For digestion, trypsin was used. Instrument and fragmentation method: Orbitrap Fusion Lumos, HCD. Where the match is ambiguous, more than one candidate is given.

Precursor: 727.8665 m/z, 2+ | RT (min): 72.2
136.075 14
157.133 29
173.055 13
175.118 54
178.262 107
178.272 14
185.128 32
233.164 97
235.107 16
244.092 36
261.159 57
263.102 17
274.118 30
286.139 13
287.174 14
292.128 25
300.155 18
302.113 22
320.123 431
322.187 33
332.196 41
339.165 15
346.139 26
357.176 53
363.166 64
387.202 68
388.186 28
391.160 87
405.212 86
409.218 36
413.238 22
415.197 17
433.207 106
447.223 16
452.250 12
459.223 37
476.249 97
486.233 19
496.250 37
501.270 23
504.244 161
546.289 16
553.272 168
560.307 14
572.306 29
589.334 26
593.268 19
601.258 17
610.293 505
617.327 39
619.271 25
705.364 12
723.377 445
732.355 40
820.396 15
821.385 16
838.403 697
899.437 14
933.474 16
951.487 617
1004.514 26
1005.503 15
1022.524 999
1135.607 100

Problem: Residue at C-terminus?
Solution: Arginine (R).

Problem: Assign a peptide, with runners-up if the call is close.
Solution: GDFIALDLGGSSFR (near certain)

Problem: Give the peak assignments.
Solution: 157.133 is int. IA-CO | 173.055 is b2+ | 175.118 is y1+ | 185.128 is int. IA | 233.164 is int. FI-CO | 235.107 is int. SF | 261.159 is int. FI | 263.102 is int. DF | 286.139 is int. DLG | 292.128 is a3+ | 300.155 is int. ALD | 302.113 is b3-H2O+ | 320.123 is b3+ | 322.187 is y2+ | 332.196 is int. FIA | 405.212 is a4+ | 409.218 is y3+ | 413.238 is int. IALD | 415.197 is b4-H2O+ | 433.207 is b4+ | 447.223 is int. DFIA | 476.249 is y9++ | 486.233 is b5-H2O+ | 496.250 is y4+ | 504.244 is b5+ | 553.272 is y5+ | 589.334 is a6+ | 593.268 is y6-NH3+ | 610.293 is y6+ | 617.327 is b6+ | 705.364 is y7-H2O+ | 723.377 is y7+ | 732.355 is b7+ | 820.396 is y8-H2O+ | 838.403 is y8+ | 933.474 is y9-H2O+ | 951.487 is y9+ | 1004.514 is y10-H2O+ | 1005.503 is y10-NH3+ | 1022.524 is y10+ | 1135.607 is y11+

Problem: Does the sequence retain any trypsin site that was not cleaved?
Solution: It has none.